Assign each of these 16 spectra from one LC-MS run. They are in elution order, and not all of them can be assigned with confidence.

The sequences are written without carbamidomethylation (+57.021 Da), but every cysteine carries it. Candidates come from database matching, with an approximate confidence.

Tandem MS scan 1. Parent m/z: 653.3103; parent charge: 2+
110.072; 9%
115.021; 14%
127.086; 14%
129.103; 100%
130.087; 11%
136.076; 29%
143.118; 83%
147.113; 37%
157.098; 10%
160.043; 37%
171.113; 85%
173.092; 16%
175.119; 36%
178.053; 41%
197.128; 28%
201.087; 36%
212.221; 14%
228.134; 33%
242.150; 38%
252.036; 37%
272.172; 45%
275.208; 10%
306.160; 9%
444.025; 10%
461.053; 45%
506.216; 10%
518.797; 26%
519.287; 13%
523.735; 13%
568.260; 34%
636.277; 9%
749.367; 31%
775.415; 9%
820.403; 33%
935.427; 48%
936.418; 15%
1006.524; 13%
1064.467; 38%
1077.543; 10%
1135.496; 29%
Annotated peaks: 129.103 (y1-H2O) | 130.087 (y1-NH3) | 143.118 (a2) | 147.113 (y1) | 171.113 (b2) | 173.092 (internal AT) | 201.087 (internal AE) | 242.150 (b3) | 275.208 (y2) | 523.735 (y9-H2O 2+) | 568.260 (y10 2+) | 749.367 (y6) | 820.403 (y7) | 935.427 (y8) | 1064.467 (y9)
Sequence: GLAEDATDEEKK [0.99]

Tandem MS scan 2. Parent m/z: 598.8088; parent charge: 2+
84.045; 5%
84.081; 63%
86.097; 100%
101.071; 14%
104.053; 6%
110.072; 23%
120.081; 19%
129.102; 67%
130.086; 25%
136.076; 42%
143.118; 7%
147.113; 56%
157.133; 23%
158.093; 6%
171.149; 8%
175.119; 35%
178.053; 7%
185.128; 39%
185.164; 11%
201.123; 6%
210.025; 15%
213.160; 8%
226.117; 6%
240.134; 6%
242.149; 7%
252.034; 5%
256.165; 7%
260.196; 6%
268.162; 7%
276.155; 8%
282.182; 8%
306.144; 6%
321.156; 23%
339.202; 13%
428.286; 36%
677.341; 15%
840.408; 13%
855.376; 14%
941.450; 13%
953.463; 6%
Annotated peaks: 84.081 (imm(K-NH3)) | 86.097 (imm(L/I)) | 129.102 (y1-H2O) | 130.086 (y1-NH3) | 136.076 (imm(Y)) | 147.113 (y1) | 157.133 (a2) | 185.128 (b2) | 201.123 (y2-NH3) | 256.165 (b3) | 339.202 (b4-H2O) | 677.341 (y7) | 840.408 (y8) | 941.450 (y9)
Sequence: LAATYADATTAK [0.90]

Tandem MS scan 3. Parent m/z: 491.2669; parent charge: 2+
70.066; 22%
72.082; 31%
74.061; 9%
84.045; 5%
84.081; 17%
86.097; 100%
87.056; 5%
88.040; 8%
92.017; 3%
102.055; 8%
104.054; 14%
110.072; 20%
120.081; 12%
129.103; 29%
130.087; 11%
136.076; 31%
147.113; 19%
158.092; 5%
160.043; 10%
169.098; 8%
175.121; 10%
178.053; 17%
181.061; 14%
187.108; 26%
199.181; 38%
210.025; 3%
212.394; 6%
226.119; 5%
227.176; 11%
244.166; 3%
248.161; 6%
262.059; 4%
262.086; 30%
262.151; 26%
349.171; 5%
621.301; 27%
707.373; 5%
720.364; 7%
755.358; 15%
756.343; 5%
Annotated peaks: 74.061 (imm(T)) | 84.081 (imm(K-NH3)) | 86.097 (imm(L/I)) | 88.040 (imm(D)) | 129.103 (y1-H2O) | 130.087 (y1-NH3) | 136.076 (imm(Y)) | 147.113 (y1) | 199.181 (a2) | 227.176 (b2) | 349.171 (y3) | 755.358 (y7)
Sequence: LIATAYSDK [0.90]

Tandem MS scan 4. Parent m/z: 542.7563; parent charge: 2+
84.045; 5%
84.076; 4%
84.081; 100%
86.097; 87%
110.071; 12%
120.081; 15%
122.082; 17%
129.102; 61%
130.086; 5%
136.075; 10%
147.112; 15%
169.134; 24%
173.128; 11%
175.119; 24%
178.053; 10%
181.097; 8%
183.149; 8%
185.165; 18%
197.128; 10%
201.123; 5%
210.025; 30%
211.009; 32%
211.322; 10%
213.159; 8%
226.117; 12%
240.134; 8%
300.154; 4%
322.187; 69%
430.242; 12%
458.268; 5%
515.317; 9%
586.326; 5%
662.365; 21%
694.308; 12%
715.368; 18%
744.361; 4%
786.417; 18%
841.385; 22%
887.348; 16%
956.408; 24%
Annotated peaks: 84.045 (imm(E-H2O)) | 84.081 (imm(K-NH3)) | 120.081 (imm(F)) | 175.119 (y1) | 226.117 (b2-H2O) | 322.187 (y2) | 694.308 (y5) | 841.385 (y6) | 956.408 (y7)
Sequence: KDFEQDFR [0.99]
Probable co-eluting peptide: ADLAEQSPVR, charge 2, m/z 543.28; its peaks: 300.154 (b3) | 458.268 (y4) | 586.326 (y5) | 715.368 (y6)

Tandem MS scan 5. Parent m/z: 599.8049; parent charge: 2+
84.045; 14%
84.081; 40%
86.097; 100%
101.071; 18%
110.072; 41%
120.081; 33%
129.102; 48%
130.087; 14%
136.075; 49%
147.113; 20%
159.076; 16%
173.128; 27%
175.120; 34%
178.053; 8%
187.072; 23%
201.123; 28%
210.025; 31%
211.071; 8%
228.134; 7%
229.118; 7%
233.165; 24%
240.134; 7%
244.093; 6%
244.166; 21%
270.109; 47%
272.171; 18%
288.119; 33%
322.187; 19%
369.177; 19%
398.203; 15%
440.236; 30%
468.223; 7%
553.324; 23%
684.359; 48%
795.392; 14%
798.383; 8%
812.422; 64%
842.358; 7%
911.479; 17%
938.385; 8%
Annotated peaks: 84.045 (imm(Q-NH3)) | 86.097 (imm(L/I)) | 101.071 (imm(Q)) | 110.072 (imm(H)) | 159.076 (a2) | 173.128 (internal TV-CO) | 175.120 (y1) | 187.072 (b2) | 201.123 (internal TV) | 228.134 (internal VQ) | 270.109 (b3-H2O) | 288.119 (b3) | 369.177 (b4-H2O) | 398.203 (y7-NH3 2+) | 440.236 (y4) | 468.223 (b9-H2O 2+) | 553.324 (y5) | 684.359 (y6) | 795.392 (y7-NH3) | 798.383 (b8-H2O) | 812.422 (y7) | 911.479 (y8)
Sequence: DATVQMLGHAR [0.99]

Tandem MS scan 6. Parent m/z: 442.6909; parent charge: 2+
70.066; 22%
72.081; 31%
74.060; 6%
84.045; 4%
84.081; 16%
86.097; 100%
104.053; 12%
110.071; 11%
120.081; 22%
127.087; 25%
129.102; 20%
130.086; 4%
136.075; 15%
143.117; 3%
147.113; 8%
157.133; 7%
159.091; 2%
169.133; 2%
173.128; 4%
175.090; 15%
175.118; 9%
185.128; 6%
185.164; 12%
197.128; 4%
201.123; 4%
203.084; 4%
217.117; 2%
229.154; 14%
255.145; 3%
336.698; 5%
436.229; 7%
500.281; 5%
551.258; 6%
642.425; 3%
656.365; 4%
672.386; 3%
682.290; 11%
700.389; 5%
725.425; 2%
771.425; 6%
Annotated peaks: 104.053 (imm(M)) | 120.081 (imm(F)) | 175.090 (a2) | 175.118 (y1) | 203.084 (b2) | 436.229 (y3) | 551.258 (y4) | 682.290 (y5)
Sequence: AMMDNFR [0.95]

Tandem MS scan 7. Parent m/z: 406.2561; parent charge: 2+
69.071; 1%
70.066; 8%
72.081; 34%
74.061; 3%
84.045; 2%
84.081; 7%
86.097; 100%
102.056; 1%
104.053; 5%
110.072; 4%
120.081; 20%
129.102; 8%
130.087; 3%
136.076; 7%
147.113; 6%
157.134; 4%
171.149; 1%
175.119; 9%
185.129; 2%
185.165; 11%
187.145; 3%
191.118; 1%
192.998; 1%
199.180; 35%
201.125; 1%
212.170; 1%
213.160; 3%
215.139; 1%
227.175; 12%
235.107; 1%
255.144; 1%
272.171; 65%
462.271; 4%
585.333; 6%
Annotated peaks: 70.066 (imm(P)) | 72.081 (imm(V)) | 86.097 (imm(L/I)) | 175.119 (y1) | 185.165 (internal IV-CO) | 199.180 (a2) | 213.160 (internal IV) | 227.175 (b2) | 255.144 (y2-NH3) | 272.171 (y2) | 585.333 (y5)
Sequence: LIVVDPR [0.65]

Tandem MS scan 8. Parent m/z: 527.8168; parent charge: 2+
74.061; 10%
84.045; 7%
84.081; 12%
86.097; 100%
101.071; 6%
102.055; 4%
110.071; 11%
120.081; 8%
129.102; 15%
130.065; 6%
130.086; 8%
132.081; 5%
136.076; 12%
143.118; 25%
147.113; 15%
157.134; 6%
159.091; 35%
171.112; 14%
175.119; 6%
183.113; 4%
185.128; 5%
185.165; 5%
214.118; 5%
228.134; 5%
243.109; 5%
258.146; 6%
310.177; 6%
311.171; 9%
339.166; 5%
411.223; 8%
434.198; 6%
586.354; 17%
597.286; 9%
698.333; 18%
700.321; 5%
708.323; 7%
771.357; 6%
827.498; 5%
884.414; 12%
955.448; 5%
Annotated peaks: 74.061 (imm(T)) | 84.045 (imm(Q-NH3)) | 84.081 (imm(K-NH3)) | 86.097 (imm(L/I)) | 101.071 (imm(Q)) | 129.102 (y1-H2O) | 130.086 (y1-NH3) | 147.113 (y1) | 228.134 (b2) | 243.109 (internal NGA) | 258.146 (y2-NH3) | 339.166 (b4-NH3) | 586.354 (y5) | 827.498 (y8)
Sequence: INGALPTIQK [0.90]

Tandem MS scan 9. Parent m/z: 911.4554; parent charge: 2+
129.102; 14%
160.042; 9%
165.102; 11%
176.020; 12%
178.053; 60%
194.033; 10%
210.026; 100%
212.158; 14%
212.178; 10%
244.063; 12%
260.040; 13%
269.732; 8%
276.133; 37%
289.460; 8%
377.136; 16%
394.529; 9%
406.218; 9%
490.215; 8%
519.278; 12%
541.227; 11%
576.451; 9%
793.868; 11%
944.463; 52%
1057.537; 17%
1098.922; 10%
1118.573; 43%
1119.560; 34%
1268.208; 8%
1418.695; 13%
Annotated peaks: 129.102 (y1-H2O) | 276.133 (b2) | 519.278 (y4) | 944.463 (y8) | 1057.537 (y9) | 1418.695 (y12)
Sequence: FQQTM(ox)ILPDNVDKEK [0.90]

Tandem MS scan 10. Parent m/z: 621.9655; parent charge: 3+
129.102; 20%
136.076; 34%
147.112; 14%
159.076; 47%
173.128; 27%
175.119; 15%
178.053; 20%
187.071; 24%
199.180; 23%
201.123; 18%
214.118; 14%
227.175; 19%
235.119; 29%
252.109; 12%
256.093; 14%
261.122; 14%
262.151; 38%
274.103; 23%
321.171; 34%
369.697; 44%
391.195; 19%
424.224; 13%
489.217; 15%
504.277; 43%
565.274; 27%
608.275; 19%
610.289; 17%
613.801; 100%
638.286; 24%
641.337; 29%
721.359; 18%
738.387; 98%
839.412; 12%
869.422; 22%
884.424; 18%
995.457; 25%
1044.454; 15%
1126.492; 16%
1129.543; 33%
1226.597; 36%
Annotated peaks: 136.076 (imm(Y)) | 159.076 (a2) | 173.128 (internal SL-CO) | 175.119 (y1) | 187.071 (b2) | 201.123 (internal SL) | 235.119 (internal HP) | 252.109 (internal NH) | 256.093 (b3-H2O) | 261.122 (internal PY) | 262.151 (y2) | 274.103 (b3) | 321.171 (y5 2+) | 369.697 (y6 2+) | 391.195 (y3) | 489.217 (internal PPYM) | 504.277 (y4) | 565.274 (y9 2+) | 610.289 (a6) | 613.801 (y10 2+) | 638.286 (b6) | 641.337 (y5) | 721.359 (y6-NH3) | 738.387 (y6) | 839.412 (y14 2+) | 869.422 (y7) | 995.457 (b9) | 1126.492 (b10) | 1129.543 (y9) | 1226.597 (y10)
Sequence: DASLNHPPYMPHLESR [0.99]

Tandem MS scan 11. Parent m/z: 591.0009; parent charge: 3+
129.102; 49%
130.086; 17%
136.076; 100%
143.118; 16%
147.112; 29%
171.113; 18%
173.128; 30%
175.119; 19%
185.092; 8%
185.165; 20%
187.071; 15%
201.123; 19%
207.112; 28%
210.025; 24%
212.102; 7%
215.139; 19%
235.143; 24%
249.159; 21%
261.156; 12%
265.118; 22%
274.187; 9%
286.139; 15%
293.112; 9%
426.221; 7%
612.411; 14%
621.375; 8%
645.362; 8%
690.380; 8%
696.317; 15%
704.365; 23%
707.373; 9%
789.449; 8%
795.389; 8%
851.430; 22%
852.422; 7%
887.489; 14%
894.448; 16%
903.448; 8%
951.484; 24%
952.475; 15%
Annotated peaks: 129.102 (y1-H2O) | 130.086 (y1-NH3) | 147.112 (y1) | 173.128 (a2) | 201.123 (b2) | 426.221 (y8 2+) | 621.375 (b6) | 704.365 (y7) | 851.430 (y8)
Sequence: VTGHILVSLFGNKGNSK [0.90]

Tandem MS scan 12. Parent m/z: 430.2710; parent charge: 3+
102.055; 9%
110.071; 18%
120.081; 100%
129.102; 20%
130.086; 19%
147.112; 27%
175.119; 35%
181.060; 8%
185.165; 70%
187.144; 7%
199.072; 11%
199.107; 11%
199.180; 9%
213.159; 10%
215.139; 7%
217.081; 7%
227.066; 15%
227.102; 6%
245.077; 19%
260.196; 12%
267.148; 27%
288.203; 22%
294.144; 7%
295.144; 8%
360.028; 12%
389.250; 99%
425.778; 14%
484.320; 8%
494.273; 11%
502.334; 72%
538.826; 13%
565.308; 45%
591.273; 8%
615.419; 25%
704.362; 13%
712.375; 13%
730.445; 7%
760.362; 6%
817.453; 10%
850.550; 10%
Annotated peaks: 102.055 (imm(E)) | 110.071 (imm(H)) | 129.102 (y1-H2O) | 130.086 (y1-NH3) | 147.112 (y1) | 185.165 (a2) | 187.144 (y3 2+) | 213.159 (b2) | 260.196 (y2) | 425.778 (y7 2+) | 538.826 (y9 2+) | 850.550 (y7)
Sequence: VIPEHNLLLIK [0.99]

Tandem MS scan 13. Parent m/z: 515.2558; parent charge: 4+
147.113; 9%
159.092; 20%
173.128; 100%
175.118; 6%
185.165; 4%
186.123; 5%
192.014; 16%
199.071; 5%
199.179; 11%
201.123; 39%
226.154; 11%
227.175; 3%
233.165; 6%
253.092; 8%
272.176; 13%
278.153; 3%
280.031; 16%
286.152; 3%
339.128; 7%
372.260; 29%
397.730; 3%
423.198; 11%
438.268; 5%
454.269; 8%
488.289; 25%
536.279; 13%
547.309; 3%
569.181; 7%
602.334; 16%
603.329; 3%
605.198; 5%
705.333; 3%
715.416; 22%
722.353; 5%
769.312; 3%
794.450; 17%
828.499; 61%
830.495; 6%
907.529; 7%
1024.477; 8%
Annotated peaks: 147.113 (y1) | 159.092 (imm(W)) | 199.071 (b2-H2O) | 372.260 (y3) | 397.730 (y7 2+) | 454.269 (y8 2+) | 547.309 (y9 2+) | 605.198 (b6) | 794.450 (y7) | 907.529 (y8)
Sequence: ESGTDDFNVWIGLHDPKK [0.90]

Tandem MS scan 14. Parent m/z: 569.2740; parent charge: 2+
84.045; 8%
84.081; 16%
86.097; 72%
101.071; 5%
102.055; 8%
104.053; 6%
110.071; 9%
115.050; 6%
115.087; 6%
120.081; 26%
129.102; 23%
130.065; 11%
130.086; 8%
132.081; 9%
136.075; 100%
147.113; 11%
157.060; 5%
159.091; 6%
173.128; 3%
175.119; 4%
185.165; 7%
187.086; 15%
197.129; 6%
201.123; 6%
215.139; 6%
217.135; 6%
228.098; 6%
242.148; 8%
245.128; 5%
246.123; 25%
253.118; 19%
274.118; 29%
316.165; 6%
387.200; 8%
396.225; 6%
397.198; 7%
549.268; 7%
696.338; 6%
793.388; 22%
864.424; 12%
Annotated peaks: 84.045 (imm(E-H2O)) | 84.081 (imm(K-NH3)) | 102.055 (imm(E)) | 104.053 (imm(M)) | 120.081 (imm(F)) | 129.102 (y1-H2O) | 130.086 (y1-NH3) | 147.113 (y1) | 159.091 (imm(W)) | 246.123 (a2) | 274.118 (b2) | 316.165 (internal APF) | 387.200 (internal APFA) | 397.198 (y7 2+) | 549.268 (y5) | 696.338 (y6) | 793.388 (y7) | 864.424 (y8)
Sequence: SWAPFAAMEK [0.99]

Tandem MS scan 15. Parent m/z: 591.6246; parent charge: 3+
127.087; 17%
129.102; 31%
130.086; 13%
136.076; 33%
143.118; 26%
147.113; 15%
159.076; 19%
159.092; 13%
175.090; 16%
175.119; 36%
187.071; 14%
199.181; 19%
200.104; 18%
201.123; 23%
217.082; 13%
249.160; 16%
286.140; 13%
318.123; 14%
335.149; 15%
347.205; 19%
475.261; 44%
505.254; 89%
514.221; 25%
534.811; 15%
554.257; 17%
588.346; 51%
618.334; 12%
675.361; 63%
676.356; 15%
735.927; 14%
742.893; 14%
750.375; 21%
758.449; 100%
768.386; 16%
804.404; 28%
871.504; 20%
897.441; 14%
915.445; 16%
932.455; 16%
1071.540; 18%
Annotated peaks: 159.076 (a2) | 175.119 (y1) | 187.071 (b2) | 286.140 (internal AVD) | 318.123 (y2-NH3) | 335.149 (y2) | 505.254 (y4) | 514.221 (b5) | 618.334 (y5) | 675.361 (y6) | 804.404 (y7) | 915.445 (y9-NH3) | 932.455 (y9)
Sequence: DAQQAVDLGAEGIGLCR [0.99]
Probable co-eluting peptide: LTSHDITFVGIIQTAR, charge 3, m/z 591.33; its peaks: 347.205 (y3) | 475.261 (y4) | 554.257 (b5) | 588.346 (y5) | 758.449 (y7) | 768.386 (b7) | 1071.540 (b10)

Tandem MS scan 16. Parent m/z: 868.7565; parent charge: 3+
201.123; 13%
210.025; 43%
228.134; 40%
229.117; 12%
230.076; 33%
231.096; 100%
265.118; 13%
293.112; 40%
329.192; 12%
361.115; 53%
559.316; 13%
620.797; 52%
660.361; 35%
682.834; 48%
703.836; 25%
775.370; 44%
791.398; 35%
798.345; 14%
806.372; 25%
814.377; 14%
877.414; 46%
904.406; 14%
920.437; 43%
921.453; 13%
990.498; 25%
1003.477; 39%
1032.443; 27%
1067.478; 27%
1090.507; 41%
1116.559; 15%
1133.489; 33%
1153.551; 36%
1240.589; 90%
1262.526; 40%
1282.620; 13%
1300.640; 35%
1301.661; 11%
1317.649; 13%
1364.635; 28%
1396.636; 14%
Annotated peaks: 265.118 (a2) | 293.112 (b2) | 559.316 (y5) | 620.797 (b10 2+) | 660.361 (y6) | 682.834 (y12 2+) | 703.836 (b12-H2O 2+) | 791.398 (y7) | 814.377 (b6) | 920.437 (y8) | 1003.477 (y9-CH4SO) | 1067.478 (y9) | 1240.589 (b10) | 1300.640 (y12-CH4SO) | 1364.635 (y12)
Sequence: YEIHRDPTLDPSLM(ox)EMTEAALR [0.90]
Probable co-eluting peptide: INLNEYLAANEYPGR, charge 2, m/z 868.93; its peaks: 228.134 (b2) | 329.192 (y3) | 806.372 (y7) | 877.414 (y8) | 990.498 (y9) | 1116.559 (b10) | 1153.551 (y10) | 1396.636 (y12)

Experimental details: The study compares short-read, long-read and hybrid metagenomic assemblies for gene and protein prediction. For one human fecal sample from a healthy volunteer, metatranscriptomic and metaproteomic data were used to check the metagenome-based protein predictions. The single metaproteomic run is searched against the predicted protein databases. The sample: organism: human gut metagenome; material: feces; clinical group: healthy; extract: protein fraction from sequential DNA/RNA/protein extraction, in-gel tryptic digest. For digestion, trypsin was used. Instrument | Q Exactive HF.